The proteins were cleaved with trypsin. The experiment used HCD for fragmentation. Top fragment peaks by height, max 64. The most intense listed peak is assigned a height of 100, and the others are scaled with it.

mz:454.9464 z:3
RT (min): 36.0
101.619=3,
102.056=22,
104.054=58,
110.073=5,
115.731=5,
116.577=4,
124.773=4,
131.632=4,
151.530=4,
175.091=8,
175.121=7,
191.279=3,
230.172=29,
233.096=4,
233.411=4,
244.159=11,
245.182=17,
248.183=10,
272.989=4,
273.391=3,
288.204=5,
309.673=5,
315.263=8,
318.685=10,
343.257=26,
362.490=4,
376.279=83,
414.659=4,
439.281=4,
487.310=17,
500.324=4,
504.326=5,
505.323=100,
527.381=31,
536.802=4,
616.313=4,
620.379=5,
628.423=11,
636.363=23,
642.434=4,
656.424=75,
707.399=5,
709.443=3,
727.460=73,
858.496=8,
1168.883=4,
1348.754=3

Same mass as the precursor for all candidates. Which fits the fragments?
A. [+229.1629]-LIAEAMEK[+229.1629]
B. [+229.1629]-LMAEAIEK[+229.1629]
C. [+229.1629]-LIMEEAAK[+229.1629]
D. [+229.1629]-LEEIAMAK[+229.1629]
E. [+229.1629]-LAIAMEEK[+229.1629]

The answer is [+229.1629]-LIAEAMEK[+229.1629], option A.

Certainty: high, 99%
Peak assignments: imm E at 102.056, imm M at 104.054, cleaved tag at 230.172, y2-18^2 at 244.159, a1 at 315.263, y3^2 at 318.685, b1 at 343.257, y1 at 376.279, y2-18 at 487.310, y2 at 505.323, b3 at 527.381, a4 at 628.423, y3 at 636.363, b4 at 656.424, y4 at 707.399, b5-18 at 709.443, b5 at 727.460, b6 at 858.496